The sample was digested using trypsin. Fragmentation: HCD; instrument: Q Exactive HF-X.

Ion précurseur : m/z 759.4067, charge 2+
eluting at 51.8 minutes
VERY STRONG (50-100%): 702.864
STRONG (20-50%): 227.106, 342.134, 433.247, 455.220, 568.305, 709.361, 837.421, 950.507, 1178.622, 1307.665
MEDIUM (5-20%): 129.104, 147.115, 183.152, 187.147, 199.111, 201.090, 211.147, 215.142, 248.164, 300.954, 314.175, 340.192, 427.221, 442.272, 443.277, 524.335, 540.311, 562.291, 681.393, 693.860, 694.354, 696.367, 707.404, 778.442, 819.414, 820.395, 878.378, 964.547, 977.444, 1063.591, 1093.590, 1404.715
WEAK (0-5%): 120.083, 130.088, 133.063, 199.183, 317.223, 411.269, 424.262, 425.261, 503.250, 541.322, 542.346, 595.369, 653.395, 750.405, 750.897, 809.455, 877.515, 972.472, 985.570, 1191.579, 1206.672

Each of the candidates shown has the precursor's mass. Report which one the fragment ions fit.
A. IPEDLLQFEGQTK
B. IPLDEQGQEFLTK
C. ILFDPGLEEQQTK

A

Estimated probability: 99%
Labelled peaks:
120.083: F immonium
129.104: y_1-H2O
130.088: y_1-NH3
147.115: y_1
183.152: a_2
199.111: int. PE-CO
211.147: b_2
227.106: int. PE
248.164: y_2
340.192: b_3
342.134: int. PED
433.247: y_4
455.220: b_4
540.311: a_5
562.291: y_5
568.305: b_5
653.395: a_6
681.393: b_6
693.860: y_12-H2O++
694.354: y_12-NH3++
696.367: int. PEDLLQ
702.864: y_12++
709.361: y_6
750.405: precursor-H2O++
750.897: precursor-NH3++
809.455: b_7
819.414: y_7-H2O
820.395: y_7-NH3
837.421: y_7
950.507: y_8
1063.591: y_9
1178.622: y_10
1307.665: y_11
1404.715: y_12
Apparently also in the isolation window: TLLTLVTC(cam)NPDGSK, charge 2, m/z 759.91; its peaks: b_2 215.142, y_5 503.250, y_8 878.378, y_9 977.444, y_11 1191.579